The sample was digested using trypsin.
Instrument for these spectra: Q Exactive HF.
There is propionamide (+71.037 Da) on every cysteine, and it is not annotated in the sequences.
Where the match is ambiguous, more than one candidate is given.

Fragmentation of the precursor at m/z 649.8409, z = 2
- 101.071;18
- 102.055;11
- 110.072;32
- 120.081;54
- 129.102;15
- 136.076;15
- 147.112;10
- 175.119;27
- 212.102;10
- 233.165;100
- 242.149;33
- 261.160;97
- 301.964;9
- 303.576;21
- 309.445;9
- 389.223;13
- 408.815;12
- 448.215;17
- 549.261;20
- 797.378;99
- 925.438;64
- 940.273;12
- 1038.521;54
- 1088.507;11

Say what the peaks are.
mz,ion
175.119,y1 +R
448.215,y4 +GTD
549.261,y5 +T
797.378,y7 +FT
925.438,y8 +Q
1038.521,y9 +L
261.160,b2 +LF
233.165,a2
242.149,int LQ
101.071,imm Q
120.081,imm F

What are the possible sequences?
LFLQFTTGTDR, probability 0.99

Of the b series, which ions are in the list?
b2.